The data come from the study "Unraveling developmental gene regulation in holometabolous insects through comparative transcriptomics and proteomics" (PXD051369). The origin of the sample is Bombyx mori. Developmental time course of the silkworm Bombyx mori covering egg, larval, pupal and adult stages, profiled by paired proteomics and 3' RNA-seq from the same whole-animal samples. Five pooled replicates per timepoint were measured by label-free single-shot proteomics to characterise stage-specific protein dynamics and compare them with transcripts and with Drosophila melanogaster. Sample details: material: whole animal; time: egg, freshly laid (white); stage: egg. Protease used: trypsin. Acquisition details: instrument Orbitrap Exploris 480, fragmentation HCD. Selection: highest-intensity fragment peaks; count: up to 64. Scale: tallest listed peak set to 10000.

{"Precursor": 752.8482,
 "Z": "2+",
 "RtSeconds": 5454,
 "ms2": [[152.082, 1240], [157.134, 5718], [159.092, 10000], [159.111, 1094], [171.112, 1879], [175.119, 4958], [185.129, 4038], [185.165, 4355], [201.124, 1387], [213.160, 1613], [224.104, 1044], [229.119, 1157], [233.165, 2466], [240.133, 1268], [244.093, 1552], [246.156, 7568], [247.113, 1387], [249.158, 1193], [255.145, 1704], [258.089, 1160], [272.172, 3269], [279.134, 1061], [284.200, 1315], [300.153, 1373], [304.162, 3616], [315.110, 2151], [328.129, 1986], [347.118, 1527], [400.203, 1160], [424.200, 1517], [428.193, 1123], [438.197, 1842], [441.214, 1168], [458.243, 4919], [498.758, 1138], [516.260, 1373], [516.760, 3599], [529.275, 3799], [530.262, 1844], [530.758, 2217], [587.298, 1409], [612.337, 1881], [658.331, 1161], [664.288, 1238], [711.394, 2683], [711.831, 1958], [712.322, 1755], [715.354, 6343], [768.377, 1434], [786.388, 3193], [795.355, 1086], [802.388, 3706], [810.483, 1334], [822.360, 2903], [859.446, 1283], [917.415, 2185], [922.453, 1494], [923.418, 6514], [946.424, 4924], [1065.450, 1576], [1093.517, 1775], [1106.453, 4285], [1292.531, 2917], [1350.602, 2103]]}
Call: IVWC[Carbamidomethyl]C[Carbamidomethyl]AWAPDAR
Confidence: almost certain
Other candidates: none
PTMs: carbamidomethylation on C4 and carbamidomethylation on C5
Molecular formula: C67H97N19O17S2
Error: +4.5 ppm
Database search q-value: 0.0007
Source protein: Elongator complex protein 2 (A0A8R2LWU2)
Residues: 638-649
Peak labels:
* 159.092 = imm(W)
* 175.119 = y1
* 185.165 = a2
* 213.160 = b2
* 246.156 = y2
* 441.214 = y4-NH3
* 529.275 = y5
* 715.354 = y6
* 768.377 = y7-H2O
* 786.388 = y7
* 946.424 = y8
* 1106.453 = y9
* 1292.531 = y10